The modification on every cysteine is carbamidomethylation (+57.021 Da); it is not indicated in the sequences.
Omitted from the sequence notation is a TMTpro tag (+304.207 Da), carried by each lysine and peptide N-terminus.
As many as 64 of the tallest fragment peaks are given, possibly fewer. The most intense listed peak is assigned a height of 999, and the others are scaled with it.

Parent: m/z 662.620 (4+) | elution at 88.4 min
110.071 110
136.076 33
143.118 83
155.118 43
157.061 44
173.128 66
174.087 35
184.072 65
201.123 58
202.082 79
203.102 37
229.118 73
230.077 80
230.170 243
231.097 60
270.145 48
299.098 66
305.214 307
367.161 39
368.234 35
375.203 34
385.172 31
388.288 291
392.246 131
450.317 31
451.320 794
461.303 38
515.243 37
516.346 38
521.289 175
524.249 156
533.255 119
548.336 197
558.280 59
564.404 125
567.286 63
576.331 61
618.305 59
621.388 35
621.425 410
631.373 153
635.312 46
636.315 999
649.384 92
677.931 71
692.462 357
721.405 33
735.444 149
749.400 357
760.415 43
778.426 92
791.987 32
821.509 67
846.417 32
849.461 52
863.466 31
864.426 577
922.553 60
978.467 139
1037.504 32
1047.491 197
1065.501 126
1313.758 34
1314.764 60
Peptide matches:
- SEDLDNSIDKTEAGIK (firm)
PTMs: only the fixed ones
Calculated monoisotopic mass: 2646.4534 Da
Explained intensity: 76%
Backbone bonds with an ion: 15 of 15
Neutral mass: 2646.451 Da
Peak labels: 636.315 is b3 | 451.320 is y1 | 864.426 is b5 | 621.425 is y3 | 749.400 is b4 | 692.462 is y4 | 305.214 is cleaved tag | 548.336 is internal-DK | 1047.491 is b7-18 | 521.289 is b2 | 631.373 is internal-DKT-18 | 735.444 is y8^2+ | 978.467 is b6 | 392.246 is b1 | 1065.501 is b7 | 564.404 is y2 | 649.384 is internal-DKT | 778.426 is internal-DKTE | 230.077 is internal-DN | 202.082 is internal-NS | 229.118 is internal-DL | 677.931 is y7^2+ | 821.509 is y5 | 173.128 is internal-SI-28 | 184.072 is internal-NS-18 | 922.553 is y6 | 231.097 is internal-TE | 618.305 is b3-18 | 201.123 is internal-SI | 203.102 is internal-TE-28 | 174.087 is internal-NS-28 | 721.405 is a4 | 791.987 is y9^2+ | 1037.504 is a7 | 846.417 is b5-18 | 863.466 is b10^2+

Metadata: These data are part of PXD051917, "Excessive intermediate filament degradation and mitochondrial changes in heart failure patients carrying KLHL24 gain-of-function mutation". Origin (species): Homo sapiens. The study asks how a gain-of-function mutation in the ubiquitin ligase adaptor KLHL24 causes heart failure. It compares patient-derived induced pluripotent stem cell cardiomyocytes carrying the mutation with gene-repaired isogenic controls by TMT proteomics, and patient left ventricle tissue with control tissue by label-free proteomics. Digestion of the proteins employed trypsin. Spectra were acquired by HCD fragmentation; the instrument was Orbitrap Exploris 480.